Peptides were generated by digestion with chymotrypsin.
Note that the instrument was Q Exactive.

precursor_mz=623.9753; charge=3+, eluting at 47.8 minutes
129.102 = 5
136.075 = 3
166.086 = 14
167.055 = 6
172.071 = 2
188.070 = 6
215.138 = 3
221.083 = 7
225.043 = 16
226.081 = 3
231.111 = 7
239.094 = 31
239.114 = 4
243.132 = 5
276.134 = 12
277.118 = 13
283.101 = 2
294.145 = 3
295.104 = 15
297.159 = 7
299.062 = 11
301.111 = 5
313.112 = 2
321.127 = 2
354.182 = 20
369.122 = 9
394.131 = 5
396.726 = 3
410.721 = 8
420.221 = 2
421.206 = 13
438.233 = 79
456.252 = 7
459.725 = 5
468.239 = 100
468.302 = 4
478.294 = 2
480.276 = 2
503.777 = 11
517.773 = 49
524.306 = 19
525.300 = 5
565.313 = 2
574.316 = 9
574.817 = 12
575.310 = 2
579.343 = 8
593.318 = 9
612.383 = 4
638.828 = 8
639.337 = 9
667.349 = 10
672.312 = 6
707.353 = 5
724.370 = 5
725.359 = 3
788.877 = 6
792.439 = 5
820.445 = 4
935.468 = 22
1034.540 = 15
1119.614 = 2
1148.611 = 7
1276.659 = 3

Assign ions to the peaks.
166.086 → y1+
294.145 → y2+
456.252 → b4+
593.318 → b5+
297.159 → b5++
707.353 → b6+
354.182 → b6++
820.445 → b7+
410.721 → b7++
935.468 → b8+
468.239 → b8++
1034.540 → b9+
517.773 → b9++
574.316 → b10++
1276.659 → b11+
638.828 → b11++
667.349 → b12++
724.370 → b13++
788.877 → b14++
276.134 → y2-H2O+
277.118 → y2-NH3+
575.310 → b5-H2O+
459.725 → b8-NH3++
565.313 → b10-H2O++
172.071 → internal-GN
215.138 → internal-LE-CO
243.132 → internal-LE
574.817 → b10++ M+1

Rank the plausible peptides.
RLGEHNIDVLEGNEQF
Confidence in the match: 0.99

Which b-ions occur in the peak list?
b4, b5, b6, b7, b8, b9, b10, b11, b12, b13 and b14.